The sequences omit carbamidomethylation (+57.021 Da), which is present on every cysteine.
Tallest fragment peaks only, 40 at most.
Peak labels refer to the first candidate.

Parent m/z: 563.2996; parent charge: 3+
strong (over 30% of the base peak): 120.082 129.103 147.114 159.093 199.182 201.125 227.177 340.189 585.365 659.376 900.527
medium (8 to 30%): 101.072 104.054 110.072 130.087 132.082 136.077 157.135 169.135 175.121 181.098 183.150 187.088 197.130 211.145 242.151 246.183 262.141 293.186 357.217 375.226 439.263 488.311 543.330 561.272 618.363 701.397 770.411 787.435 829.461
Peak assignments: 147.11 = y1 | 246.18 = y2 | 375.23 = y3 | 488.31 = y4 | 585.37 = y5 | 293.19 = y5 2+ | 561.27 = b5 | 129.10 = y1-H2O | 130.09 = y1-NH3 | 357.22 = y3-H2O | 770.41 = y14-NH3 2+ | 340.19 = int PLE | 104.05 = imm M | 159.09 = imm W
Peptide matches:
1. MKETAIAN[Deamidated]GWPLEVK: 65%
2. something else: 35%
Neutral mass: 1686.877 Da

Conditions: Organism: Candida albicans. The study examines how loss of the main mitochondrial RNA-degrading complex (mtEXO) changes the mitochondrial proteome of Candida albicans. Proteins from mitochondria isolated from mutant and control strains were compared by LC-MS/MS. Experimental condition: material: isolated mitochondria; extract: FASP trypsin digest. Enzyme used for proteolysis: trypsin. Acquired on LTQ Orbitrap Elite with HCD.